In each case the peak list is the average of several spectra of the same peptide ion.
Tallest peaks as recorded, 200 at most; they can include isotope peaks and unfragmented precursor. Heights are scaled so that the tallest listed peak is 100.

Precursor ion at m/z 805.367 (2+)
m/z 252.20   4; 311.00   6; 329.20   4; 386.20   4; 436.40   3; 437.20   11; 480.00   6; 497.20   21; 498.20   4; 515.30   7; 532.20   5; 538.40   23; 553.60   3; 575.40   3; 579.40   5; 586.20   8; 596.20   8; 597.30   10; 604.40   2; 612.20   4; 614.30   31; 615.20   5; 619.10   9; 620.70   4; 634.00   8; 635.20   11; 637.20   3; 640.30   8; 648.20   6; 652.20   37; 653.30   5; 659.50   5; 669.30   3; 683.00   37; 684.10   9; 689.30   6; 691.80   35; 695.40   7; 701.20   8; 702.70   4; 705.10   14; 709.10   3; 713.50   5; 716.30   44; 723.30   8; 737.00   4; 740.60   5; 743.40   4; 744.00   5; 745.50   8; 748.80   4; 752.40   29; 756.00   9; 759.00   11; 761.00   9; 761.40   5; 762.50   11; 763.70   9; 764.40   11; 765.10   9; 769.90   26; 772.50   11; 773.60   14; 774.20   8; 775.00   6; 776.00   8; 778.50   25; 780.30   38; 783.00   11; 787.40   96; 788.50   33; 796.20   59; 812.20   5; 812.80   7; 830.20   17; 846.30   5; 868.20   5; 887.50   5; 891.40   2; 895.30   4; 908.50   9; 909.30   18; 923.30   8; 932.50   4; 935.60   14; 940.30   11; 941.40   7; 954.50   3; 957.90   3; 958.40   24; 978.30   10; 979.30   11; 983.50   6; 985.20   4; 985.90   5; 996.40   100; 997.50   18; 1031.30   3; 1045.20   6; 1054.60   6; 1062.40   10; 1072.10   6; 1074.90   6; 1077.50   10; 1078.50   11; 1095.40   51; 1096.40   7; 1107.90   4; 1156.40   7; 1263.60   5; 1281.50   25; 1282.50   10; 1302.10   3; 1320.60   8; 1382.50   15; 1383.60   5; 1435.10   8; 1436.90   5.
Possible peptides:
#1 NITWVSEGANTM[Oxidation]DR | 0.99
Share of listed intensity explained: 45% | Backbone bonds with an ion: 10 of 13 | From protein: 2-hydroxyacyl-CoA lyase (hac1, Q9Y7M1) | Protein positions: 387-400 | Species: Schizosaccharomyces pombe | Order not fixed by the main ion series: N1-I2, N10-T11, D13-R14
Assignments: y3 = 437.20; y5 = 652.20; y6 = 723.30; y7 = 780.30; y8 = 909.30; y9 = 996.40; y10 = 1095.40; y11 = 1281.50; y12 = 1382.50; y12 2+ = 691.80; b3 = 329.20; b4 = 515.30; b5 = 614.30; b6 = 701.20; b7 = 830.20; b8 = 887.50; b9 = 958.40; b12 = 1320.60; y5-NH3 = 635.20; y8-H2O = 891.40; y9-H2O = 978.30; y9-NH3 = 979.30; b4-H2O = 497.20; b5-H2O = 596.20; b5-NH3 = 597.30; b9-H2O = 940.30; b11-NH3 = 1156.40; a5 = 586.20; parent-H2O 2+ = 796.20; b5 M+1 = 615.20; y5 M+1 = 653.30; y9 M+1 = 997.50; y10 M+1 = 1096.40; y11 M+1 = 1282.50; y12 M+1 = 1383.60

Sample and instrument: The sample comes from Schizosaccharomyces pombe. These are CID spectra. Fragment tolerance: 0.5 m/z.